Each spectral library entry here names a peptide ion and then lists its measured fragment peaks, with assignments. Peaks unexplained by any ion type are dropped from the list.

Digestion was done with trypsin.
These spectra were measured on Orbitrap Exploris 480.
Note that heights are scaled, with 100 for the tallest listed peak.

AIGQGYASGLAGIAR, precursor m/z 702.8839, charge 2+
136.08	30	imm Y
143.12	5	internal-IG-CO
157.13	76	a(2)
159.08	6	internal-AS
171.11	8	internal-IG
175.12	34	y(1)
185.13	40	b(2)
186.09	25	internal-GQ
221.09	5	internal-GY
242.15	7	b(3)
243.11	12	internal-GQG
246.16	14	y(2)
292.13	6	internal-GYA
299.17	7	internal-IGQ
349.15	4	internal-QGY
410.21	5	b(5)-NH3
416.26	10	y(4)
487.30	17	y(5)
573.30	10	y(12)-H2O++
600.39	7	y(6)
657.40	35	y(7)
693.88	8	precursor-H2O++
744.44	74	y(8)
815.47	83	y(9)
978.53	34	y(10)
1018.53	4	y(11)-NH3
1035.56	100	y(11)
1203.60	6	y(13)-NH3
1220.64	46	y(13)
Certainty: very strong, 99%

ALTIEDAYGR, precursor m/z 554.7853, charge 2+
136.07	97	imm Y
157.13	100	a(2)
158.09	13	y(1)-NH3
175.12	84	y(1)
185.13	55	b(2)
232.14	12	y(2)
268.16	23	b(3)-H2O
286.17	20	b(3)
395.20	13	y(3)
466.24	27	y(4)
581.26	41	y(5)
710.30	86	y(6)
823.39	54	y(7)
924.43	77	y(8)
Certainty: very strong, 99%

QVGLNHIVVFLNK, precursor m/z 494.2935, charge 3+
120.08	100	imm F
129.10	69	y(1)-H2O
130.09	18	y(1)-NH3
147.11	39	y(1)
200.14	22	a(2)
211.11	6	b(2)-NH3
228.13	12	b(2)
244.13	6	y(2)-NH3
261.16	41	y(2)
316.17	14	b(6)-H2O++
372.71	9	b(7)-H2O++
374.24	13	y(3)
422.24	7	b(8)-H2O++
422.75	7	b(8)-H2O++ isotope
521.31	19	y(4)
627.37	9	y(11)++
631.33	20	b(6)-H2O
719.45	14	y(6)
745.41	8	b(7)-NH3
Certainty: very strong, 99%